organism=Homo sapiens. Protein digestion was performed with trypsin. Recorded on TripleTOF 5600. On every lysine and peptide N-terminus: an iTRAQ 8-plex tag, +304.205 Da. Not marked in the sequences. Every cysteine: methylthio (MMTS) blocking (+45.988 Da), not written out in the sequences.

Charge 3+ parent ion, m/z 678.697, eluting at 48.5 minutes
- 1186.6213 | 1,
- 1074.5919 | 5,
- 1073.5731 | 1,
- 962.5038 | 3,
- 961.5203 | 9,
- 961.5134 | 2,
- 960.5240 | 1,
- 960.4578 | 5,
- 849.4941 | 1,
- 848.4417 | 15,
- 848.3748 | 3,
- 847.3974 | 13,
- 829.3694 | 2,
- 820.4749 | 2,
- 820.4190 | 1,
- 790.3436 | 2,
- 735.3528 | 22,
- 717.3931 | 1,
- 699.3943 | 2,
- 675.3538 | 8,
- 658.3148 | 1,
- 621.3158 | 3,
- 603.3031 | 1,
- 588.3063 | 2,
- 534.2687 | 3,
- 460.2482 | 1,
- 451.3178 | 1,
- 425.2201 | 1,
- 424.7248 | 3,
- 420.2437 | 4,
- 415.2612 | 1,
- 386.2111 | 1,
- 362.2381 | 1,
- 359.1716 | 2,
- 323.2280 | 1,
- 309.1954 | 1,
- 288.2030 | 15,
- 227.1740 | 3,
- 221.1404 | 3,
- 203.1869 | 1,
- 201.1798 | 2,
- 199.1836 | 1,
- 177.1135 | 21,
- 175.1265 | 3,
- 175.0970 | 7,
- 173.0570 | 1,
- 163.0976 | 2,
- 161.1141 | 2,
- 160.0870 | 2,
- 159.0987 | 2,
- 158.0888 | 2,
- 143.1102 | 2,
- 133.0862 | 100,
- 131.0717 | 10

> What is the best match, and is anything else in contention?
DNSNIILLGDSQGDLR
Certainty: 0.99

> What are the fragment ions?
288.2030 = y2 | 386.2111 = y3-NH3 | 420.2437 = b1 | 460.2482 = y4 | 588.3063 = y5 | 603.3031 = b3-H2O | 621.3158 = b3 | 658.3148 = y6-NH3 | 675.3538 = y6 | 735.3528 = b4 | 829.3694 = y8-H2O | 847.3974 = y8 | 848.4417 = b5 | 960.4578 = y9 | 961.5203 = b6 | 1073.5731 = y10 | 1074.5919 = b7 | 1186.6213 = y11

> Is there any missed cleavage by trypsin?
It has none.